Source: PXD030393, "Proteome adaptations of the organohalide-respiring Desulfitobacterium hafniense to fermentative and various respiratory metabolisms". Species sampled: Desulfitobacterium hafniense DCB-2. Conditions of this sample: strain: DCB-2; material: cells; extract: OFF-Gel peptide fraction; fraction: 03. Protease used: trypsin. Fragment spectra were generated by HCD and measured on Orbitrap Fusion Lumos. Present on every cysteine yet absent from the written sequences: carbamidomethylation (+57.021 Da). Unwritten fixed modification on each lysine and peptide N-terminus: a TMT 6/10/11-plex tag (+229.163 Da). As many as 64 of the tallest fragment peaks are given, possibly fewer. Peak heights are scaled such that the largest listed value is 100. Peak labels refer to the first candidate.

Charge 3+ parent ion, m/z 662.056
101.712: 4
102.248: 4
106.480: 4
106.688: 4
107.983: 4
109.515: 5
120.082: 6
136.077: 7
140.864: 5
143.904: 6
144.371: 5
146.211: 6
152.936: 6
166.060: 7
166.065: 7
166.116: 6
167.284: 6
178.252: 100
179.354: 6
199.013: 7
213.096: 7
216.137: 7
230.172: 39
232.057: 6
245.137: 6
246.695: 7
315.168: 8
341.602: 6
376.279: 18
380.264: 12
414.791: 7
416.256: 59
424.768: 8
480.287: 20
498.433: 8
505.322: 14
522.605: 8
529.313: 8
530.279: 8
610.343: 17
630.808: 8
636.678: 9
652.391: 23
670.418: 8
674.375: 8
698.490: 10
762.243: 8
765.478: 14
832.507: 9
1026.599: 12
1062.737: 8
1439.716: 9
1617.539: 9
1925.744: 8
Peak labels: imm. F (120.082); imm. Y (136.077); intact tag (230.172); y(1) (376.279); b(3)++ (416.256); b(4)++ (480.287); y(2) (505.322); b(6)++ (610.343); y(3) (652.391); y(4) (765.478)
Peptide call: KEDQPYIFEK
ID confidence: 0.99
Modified residues: only the fixed ones
Monoisotopic mass: 1983.1286 Da
Bond coverage: 6 of 9
Neutral mass: 1983.146 Da
Order not shown by the fragments: K1-D3, P5-Y6